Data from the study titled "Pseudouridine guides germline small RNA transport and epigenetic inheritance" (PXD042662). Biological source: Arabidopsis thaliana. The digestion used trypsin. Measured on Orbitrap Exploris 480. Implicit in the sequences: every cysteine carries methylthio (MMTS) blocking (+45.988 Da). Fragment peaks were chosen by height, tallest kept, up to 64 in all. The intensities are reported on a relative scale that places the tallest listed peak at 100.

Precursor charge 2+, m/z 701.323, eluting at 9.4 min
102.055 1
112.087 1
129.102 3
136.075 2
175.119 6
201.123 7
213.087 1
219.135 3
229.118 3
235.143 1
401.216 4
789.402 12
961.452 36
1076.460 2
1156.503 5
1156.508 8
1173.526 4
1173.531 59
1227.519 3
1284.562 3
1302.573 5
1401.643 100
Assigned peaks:
precursor: 1401.64
y10: 1173.53
y8: 961.45
y6: 789.40
a2: 201.12
y1: 175.12
y11: 1302.57
y10-NH3: 1156.50
y3: 401.22
b2: 229.12
b11: 1227.52
y11-H2O: 1284.56
PD internal: 213.09
E immonium: 102.06
R-NH3 immonium: 112.09
Suggested sequence: VEPDGDMTRPER (very high)
Modified residues: none; Intensity explained: 91%; Bond coverage: 6 of 11; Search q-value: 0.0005; Order not shown by the fragments: P3-D4, G5-D6, M7-R9, P10-E11